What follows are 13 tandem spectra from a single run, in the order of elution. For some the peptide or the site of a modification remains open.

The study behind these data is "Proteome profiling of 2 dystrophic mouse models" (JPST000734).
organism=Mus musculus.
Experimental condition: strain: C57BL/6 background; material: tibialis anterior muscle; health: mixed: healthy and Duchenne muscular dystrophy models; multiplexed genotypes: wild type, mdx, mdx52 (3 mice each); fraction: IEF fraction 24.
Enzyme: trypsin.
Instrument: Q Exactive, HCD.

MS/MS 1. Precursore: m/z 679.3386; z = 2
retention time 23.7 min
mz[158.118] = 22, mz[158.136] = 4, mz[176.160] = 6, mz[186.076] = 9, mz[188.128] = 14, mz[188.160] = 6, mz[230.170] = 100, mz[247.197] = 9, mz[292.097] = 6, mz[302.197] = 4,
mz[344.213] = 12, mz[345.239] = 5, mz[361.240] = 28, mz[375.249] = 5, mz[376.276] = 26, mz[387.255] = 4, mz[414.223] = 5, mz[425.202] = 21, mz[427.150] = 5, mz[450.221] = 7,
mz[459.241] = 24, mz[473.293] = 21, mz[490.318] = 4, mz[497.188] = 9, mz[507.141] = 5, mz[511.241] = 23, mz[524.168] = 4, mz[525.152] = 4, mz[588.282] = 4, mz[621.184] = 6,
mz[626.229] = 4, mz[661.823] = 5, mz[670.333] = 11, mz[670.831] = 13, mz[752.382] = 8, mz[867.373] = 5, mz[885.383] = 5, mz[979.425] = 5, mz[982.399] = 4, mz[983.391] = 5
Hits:
1. [TMT6plex]-NDEELNK[TMT6plex] with a calcium ion in place of two protons (+37.947 Da) (unlocalised): highly likely
Labelled peaks:
  230.170 cleaved tag
  344.213 b1
  376.276 y1
  450.221 y5 2+
  459.241 b2
  473.293 y2-NH3
  490.318 y2
  524.168 internal EE[Cation:Ca]LN
  525.152 internal DEE[Cation:Ca]L
  588.282 b3
  670.333 precursor-H2O 2+
  670.831 precursor-H2O 2+ iso1
  752.382 y4-H2O
  982.399 b6

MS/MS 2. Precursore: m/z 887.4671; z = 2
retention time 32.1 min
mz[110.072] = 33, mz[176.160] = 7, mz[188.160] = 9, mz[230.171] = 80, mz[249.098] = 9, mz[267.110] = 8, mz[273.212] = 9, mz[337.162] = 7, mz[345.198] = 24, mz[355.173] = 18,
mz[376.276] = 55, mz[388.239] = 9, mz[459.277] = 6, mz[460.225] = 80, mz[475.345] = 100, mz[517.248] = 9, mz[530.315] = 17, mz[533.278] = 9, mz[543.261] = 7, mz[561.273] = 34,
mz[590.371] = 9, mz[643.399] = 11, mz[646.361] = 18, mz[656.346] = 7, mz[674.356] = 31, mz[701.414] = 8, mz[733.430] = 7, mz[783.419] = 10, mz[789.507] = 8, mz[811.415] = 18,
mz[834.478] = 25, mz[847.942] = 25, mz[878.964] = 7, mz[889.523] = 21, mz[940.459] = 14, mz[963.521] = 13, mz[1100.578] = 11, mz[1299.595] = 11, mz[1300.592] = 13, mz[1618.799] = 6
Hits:
1. [TMT6plex]-DDTLHETE[Methyl]DVK[TMT6plex]: highly likely
Labelled peaks:
  110.072 Imm-H
  230.171 cleaved tag
  249.098 internal HE-H2O
  267.110 internal HE
  345.198 b1
  376.276 y1
  460.225 b2
  475.345 y2
  533.278 a3
  543.261 b3-H2O
  561.273 b3
  590.371 y3
  646.361 a4
  656.346 b4-H2O
  674.356 b4
  733.430 y4
  783.419 a5
  811.415 b5
  834.478 y5
  940.459 b6
  963.521 y6
  1100.578 y7
  1299.595 b9
  1300.592 b9 iso1

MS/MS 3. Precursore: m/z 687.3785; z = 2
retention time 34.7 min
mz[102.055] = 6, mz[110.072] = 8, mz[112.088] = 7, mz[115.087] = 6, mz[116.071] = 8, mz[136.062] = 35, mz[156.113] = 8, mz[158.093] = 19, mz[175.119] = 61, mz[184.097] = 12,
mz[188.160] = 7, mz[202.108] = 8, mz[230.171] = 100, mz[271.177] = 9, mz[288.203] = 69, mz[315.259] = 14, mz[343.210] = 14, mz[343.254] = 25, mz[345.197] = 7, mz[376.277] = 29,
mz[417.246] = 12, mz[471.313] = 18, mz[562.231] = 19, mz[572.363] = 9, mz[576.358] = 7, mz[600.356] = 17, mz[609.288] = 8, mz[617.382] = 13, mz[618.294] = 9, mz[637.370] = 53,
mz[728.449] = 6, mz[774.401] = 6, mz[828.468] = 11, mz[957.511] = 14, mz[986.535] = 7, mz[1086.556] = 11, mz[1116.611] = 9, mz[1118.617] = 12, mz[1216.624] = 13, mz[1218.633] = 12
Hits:
1. [TMT6plex]-LQEK[Succinyl]EELR: highly likely
Labelled peaks:
  102.055 Imm-E
  112.088 Imm-R-NH3
  158.093 y1-NH3
  175.119 y1
  230.171 cleaved tag
  271.177 y2-NH3
  288.203 y2
  315.259 a1
  343.254 b1
  417.246 y3
  471.313 b2
  572.363 a3
  600.356 b3
  774.401 y5
  828.468 b4
  957.511 b5
  1086.556 b6

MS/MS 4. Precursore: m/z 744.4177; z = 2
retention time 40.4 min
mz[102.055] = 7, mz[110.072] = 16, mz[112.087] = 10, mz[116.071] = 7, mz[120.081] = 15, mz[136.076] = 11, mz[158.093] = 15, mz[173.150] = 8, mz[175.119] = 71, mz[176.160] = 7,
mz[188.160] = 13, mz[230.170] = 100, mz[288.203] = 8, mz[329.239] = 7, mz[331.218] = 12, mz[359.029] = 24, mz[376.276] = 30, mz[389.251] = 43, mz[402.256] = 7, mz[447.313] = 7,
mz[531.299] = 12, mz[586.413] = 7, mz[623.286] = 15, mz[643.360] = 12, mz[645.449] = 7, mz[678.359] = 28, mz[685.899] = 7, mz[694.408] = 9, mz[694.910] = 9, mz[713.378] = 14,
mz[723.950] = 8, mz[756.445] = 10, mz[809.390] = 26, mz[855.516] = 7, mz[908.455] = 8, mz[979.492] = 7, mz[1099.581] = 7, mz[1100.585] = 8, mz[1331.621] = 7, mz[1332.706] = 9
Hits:
1. [TMT6plex]-QK[Succinyl]GLVEDTLR: highly likely
Labelled peaks:
  102.055 Imm-E
  112.087 Imm-R-NH3
  158.093 y1-NH3
  175.119 y1
  230.170 cleaved tag
  288.203 y2
  389.251 y3
  643.360 b3
  756.445 b4
  855.516 b5
  1099.581 b7
  1100.585 b7 iso1

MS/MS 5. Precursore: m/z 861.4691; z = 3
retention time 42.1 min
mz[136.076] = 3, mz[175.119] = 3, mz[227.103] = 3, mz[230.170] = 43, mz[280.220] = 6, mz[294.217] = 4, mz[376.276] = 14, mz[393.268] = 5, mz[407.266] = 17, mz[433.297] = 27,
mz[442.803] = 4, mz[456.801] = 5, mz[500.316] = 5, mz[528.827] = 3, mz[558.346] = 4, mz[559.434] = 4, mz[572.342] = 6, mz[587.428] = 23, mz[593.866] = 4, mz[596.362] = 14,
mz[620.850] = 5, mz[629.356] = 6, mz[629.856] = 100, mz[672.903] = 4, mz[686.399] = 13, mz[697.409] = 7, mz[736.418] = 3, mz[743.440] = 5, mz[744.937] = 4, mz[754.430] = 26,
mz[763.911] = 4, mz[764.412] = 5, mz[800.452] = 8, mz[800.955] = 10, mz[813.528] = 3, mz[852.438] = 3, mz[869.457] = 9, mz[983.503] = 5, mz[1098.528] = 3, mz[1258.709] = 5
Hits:
1. [TMT6plex]-K[TMT6plex]PEVSGSDILDNN[Deamidated]GTYGK[TMT6plex]: almost certain
Labelled peaks:
  136.076 Imm-Y
  227.103 internal PE
  230.170 cleaved tag
  294.217 b1 2+
  376.276 y1
  407.266 b3 2+
  433.297 y2
  456.801 b4 2+
  500.316 b5 2+
  528.827 b6 2+
  559.434 a1
  572.342 b7 2+
  587.428 b1
  596.362 y3
  620.850 b8-H2O 2+
  629.856 b8 2+
  686.399 b9 2+
  697.409 y4
  736.418 y5-H2O
  754.430 y5
  800.452 b11 2+
  800.955 b11 2+ iso1
  813.528 b3
  852.438 y6-NH3
  869.457 y6
  983.503 y7
  1098.528 y8
  1258.709 b8

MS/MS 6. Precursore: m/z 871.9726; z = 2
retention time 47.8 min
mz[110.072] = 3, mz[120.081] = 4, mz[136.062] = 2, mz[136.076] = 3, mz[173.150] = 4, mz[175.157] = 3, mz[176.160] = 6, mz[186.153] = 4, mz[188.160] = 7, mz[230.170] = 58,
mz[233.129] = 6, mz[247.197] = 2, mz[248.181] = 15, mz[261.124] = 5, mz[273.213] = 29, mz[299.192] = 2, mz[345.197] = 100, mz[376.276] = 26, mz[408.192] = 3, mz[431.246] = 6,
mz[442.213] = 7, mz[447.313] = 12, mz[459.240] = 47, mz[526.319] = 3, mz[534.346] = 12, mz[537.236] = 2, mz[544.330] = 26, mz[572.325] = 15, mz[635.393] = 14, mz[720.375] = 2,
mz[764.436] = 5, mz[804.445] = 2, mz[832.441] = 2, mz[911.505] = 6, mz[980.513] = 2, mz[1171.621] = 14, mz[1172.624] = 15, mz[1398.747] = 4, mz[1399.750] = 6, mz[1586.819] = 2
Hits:
1. [TMT6plex]-N[Deamidated]NIPYFETSAK[TMT6plex]: almost certain
Labelled peaks:
  120.081 Imm-F
  136.076 Imm-Y
  230.170 cleaved tag
  233.129 internal PY-CO
  261.124 internal PY
  345.197 b1
  376.276 y1
  408.192 internal PYF
  431.246 a2
  442.213 b2-NH3
  447.313 y2
  459.240 b2
  534.346 y3
  537.236 internal PYFE
  544.330 a3
  572.325 b3
  635.393 y4
  764.436 y5
  804.445 a5
  832.441 b5
  911.505 y6
  1171.621 y8
  1172.624 y8 iso1
  1398.747 y10
  1399.750 y10 iso1

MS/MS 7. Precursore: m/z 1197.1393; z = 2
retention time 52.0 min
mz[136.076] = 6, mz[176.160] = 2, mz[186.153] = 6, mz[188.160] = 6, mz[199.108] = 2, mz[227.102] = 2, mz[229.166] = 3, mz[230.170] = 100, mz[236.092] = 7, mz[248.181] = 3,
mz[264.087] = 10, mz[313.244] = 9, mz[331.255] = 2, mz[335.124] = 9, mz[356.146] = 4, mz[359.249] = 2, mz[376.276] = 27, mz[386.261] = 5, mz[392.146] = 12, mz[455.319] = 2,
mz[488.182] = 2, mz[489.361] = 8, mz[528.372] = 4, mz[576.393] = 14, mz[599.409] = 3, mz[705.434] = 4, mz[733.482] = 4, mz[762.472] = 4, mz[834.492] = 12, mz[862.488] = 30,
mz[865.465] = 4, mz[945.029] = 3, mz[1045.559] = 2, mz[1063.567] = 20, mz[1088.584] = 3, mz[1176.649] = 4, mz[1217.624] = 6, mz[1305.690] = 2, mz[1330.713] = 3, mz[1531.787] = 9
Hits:
1. [TMT6plex]-YAGLK[Succinyl]PEELPTC[Carbamidomethyl]ESLK[TMT6plex]: highly likely
Labelled peaks:
  136.076 Imm-Y
  199.108 internal PT
  227.102 internal PE
  230.170 cleaved tag
  356.146 internal PEE
  359.249 y1-NH3
  376.276 y1
  488.182 internal PTC[Carbamidomethyl]E
  489.361 y2
  576.393 y3
  705.434 y4
  834.492 a5
  862.488 b5
  865.465 y5
  1045.559 y7-H2O
  1063.567 y7
  1088.584 b7
  1176.649 y8
  1217.624 b8
  1305.690 y9
  1330.713 b9
  1531.787 y11

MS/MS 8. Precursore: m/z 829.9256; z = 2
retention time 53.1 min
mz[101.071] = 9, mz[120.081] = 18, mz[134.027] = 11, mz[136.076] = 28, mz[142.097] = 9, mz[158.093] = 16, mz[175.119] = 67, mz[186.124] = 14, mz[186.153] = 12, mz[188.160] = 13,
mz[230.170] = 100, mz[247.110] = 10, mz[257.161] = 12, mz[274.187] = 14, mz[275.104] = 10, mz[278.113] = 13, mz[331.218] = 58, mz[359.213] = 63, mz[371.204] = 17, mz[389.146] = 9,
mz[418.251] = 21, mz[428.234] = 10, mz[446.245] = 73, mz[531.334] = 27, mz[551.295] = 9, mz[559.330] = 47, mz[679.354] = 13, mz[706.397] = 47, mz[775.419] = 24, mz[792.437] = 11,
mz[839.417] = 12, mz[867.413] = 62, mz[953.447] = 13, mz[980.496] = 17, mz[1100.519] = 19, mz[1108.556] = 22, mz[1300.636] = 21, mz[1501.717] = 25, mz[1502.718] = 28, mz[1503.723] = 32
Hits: not identified

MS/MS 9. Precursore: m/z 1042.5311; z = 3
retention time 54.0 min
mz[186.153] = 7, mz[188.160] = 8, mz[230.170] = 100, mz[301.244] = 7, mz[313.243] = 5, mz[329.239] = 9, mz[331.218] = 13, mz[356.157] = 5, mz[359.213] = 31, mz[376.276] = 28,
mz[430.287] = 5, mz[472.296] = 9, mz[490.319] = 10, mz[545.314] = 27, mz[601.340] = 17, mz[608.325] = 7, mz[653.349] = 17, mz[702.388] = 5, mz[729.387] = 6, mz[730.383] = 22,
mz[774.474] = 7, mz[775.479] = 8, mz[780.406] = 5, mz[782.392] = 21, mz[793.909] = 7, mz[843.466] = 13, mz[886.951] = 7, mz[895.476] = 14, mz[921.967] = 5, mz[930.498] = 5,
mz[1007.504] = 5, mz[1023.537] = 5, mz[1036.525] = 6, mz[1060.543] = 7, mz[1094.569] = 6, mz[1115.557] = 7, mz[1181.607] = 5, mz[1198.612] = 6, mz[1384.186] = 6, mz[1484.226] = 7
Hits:
1. [TMT6plex]-ELEETSEETGHWQSMFQK[TMT6plex]NK[TMT6plex]: highly likely
Labelled peaks:
  230.170 cleaved tag
  331.218 a1
  359.213 b1
  376.276 y1
  472.296 b2
  490.319 y2
  601.340 b3
  702.388 a4
  730.383 b4
  1036.525 precursor-H2O 3+
  1198.612 y16 2+
  1384.186 y19 2+

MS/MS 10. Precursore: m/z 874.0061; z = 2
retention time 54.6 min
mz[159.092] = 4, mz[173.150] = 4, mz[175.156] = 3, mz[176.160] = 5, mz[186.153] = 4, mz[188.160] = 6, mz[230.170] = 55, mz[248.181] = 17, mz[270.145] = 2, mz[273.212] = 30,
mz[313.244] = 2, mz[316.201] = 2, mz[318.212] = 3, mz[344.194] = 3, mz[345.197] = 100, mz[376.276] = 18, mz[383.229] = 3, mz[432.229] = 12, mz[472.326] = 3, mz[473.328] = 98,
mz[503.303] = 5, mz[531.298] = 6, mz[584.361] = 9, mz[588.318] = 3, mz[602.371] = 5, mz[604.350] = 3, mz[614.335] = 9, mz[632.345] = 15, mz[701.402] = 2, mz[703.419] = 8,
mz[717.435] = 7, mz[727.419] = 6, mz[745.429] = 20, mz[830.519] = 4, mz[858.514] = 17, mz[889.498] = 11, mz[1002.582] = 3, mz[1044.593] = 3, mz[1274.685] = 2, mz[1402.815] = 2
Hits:
1. [TMT6plex]-N[Deamidated]SVTLIWTEPK[TMT6plex]: almost certain
Labelled peaks:
  159.092 Imm-W
  230.170 cleaved tag
  345.197 b1
  376.276 y1
  432.229 b2
  473.328 y2
  503.303 a3
  531.298 b3
  584.361 y3-H2O
  602.371 y3
  604.350 a4
  614.335 b4-H2O
  632.345 b4
  703.419 y4
  717.435 a5
  727.419 b5-H2O
  745.429 b5
  830.519 a6
  858.514 b6
  889.498 y5
  1002.582 y6
  1044.593 b7
  1274.685 b9
  1402.815 y10

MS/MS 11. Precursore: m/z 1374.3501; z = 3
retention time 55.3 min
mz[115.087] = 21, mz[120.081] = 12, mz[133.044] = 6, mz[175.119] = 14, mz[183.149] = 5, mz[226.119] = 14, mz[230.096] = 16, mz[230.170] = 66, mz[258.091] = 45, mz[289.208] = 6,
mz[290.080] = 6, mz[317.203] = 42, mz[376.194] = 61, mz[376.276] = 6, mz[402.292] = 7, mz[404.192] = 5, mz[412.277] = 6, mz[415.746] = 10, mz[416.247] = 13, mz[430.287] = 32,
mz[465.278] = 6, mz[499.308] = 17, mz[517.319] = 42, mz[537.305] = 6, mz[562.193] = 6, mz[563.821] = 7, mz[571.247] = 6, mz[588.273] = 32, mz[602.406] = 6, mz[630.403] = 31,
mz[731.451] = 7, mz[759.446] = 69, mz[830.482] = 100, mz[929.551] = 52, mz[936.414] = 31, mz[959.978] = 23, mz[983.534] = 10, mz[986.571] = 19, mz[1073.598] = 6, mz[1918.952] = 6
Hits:
1. [TMT6plex]-SISLEAVGSAGC[Carbamidomethyl]EMLPC[Carbamidomethyl]PIPQVGK[TMT6plex]EDNSFPDNSR picked at isotope +1: highly likely
Labelled peaks:
  120.081 Imm-F
  133.044 Imm-C(cam)
  175.119 y1
  226.119 internal PQ
  230.096 internal PC[Carbamidomethyl]-CO
  230.170 cleaved tag
  258.091 internal PC[Carbamidomethyl]
  289.208 a1
  290.080 internal C[Carbamidomethyl]E
  317.203 b1
  376.194 y3
  402.292 a2
  412.277 b2-H2O
  430.287 b2
  499.308 b3-H2O
  517.319 b3
  571.247 y5-NH3
  588.273 y5
  602.406 a4
  630.403 b4
  731.451 a5
  759.446 b5
  830.482 b6
  929.551 b7
  936.414 y8
  959.978 y15 2+
  986.571 b8
  1073.598 b9
  1918.952 y15

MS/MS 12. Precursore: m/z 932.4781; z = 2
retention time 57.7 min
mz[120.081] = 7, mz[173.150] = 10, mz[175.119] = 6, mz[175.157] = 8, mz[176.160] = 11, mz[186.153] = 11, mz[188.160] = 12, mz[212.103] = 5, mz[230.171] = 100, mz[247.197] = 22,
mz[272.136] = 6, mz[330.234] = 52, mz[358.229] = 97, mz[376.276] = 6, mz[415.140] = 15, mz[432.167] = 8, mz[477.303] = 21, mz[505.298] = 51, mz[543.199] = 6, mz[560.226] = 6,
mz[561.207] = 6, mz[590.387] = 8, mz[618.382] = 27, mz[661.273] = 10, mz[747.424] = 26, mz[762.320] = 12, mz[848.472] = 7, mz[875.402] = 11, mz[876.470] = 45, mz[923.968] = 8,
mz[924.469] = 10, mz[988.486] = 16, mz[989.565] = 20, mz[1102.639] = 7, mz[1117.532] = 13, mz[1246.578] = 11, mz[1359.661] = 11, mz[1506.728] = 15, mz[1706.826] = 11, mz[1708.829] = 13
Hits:
1. [TMT6plex]-QFLEELLTTQC[Carbamidomethyl]D[Dehydrated]R: highly likely
Labelled peaks:
  120.081 Imm-F
  175.119 y1
  230.171 cleaved tag
  272.136 y2
  330.234 a1
  358.229 b1
  415.140 y3-NH3
  432.167 y3
  477.303 a2
  505.298 b2
  543.199 y4-NH3
  560.226 y4
  590.387 a3
  618.382 b3
  661.273 y5
  747.424 b4
  762.320 y6
  848.472 a5
  875.402 y7
  876.470 b5
  923.968 precursor-NH3 2+
  924.469 precursor-NH3 2+ iso1
  988.486 y8
  1102.639 b7
  1117.532 y9
  1246.578 y10
  1359.661 y11
  1506.728 y12

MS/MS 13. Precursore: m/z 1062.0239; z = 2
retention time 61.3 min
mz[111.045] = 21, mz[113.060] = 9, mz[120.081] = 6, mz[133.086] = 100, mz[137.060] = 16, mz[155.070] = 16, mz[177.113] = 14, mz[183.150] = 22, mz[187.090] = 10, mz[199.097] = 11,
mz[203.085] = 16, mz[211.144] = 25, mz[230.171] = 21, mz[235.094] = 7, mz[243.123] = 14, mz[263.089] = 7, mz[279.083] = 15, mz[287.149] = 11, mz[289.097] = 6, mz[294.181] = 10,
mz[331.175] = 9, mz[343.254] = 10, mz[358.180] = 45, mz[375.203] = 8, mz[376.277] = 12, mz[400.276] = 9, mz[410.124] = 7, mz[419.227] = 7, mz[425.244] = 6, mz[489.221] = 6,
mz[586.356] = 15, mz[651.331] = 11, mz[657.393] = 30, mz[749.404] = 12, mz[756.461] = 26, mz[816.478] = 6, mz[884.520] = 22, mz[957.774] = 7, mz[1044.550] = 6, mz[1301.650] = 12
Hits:
1. [TMT6plex]-LGWAVQC[Carbamidomethyl]QEPLMM[Oxidation]MAL: less likely
2. [TMT6plex]-LGWAVQC[Carbamidomethyl]QEPLM[Oxidation]MMAL: less likely
3. [TMT6plex]-LGWAVQC[Carbamidomethyl]QEPLMMM[Oxidation]AL: less likely
These differ only in where the modification sits.
Labelled peaks, assuming the first:
  230.171 cleaved tag
  343.254 b1
  400.276 b2
  410.124 internal MM[Oxidation]M
  489.221 internal PLMM[Oxidation]
  586.356 b3
  657.393 b4
  756.461 b5
  884.520 b6
  1044.550 b7
  1301.650 b9